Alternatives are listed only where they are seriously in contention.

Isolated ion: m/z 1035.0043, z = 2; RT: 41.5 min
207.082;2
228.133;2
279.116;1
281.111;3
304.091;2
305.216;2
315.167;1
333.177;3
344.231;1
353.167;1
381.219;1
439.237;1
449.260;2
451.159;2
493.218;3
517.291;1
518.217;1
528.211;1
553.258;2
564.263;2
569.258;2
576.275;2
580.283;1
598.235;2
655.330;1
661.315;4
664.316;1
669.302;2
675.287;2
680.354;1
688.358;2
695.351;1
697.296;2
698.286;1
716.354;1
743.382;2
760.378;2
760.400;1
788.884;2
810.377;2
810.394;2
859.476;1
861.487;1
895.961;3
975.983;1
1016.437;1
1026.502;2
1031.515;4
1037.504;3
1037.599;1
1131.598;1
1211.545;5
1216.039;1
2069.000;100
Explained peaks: y6 760.40; y7 +V 859.48; y9 +GD 1031.52; y16++ 895.96; b2 +MF 279.12; b4 +VD 493.22; b6 +GF 697.30; b7 +L 810.39; y6-NH3 743.38; prec-NH3++ 1026.50
Peptide call: MFVDGFLEVGDVAEQEKR, probability 90%
Share of listed intensity explained: 11%; Bonds covered: 7 of 17; From protein: Heat-inducible transcription repressor HrcA (hrcA, B8GXP3); Position in protein: 88-105; Organism: Caulobacter vibrioides; Neutral mass: 2067.994 Da

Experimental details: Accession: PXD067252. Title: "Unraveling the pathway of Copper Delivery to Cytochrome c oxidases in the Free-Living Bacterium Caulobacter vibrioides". This one is from Caulobacter vibrioides NA1000. Washed cell pellets lysed by pressure disruption with 0.01% SDS; FASP with DTT/iodoacetamide and overnight trypsin digestion; nanoElute C18 25 cm nano-LC coupled to timsTOF Pro, DDA-PASEF, Mascot search. Sample conditions: strain: NA1000; material: whole cells. Digestion of the proteins employed trypsin. Measured on timsTOF Pro.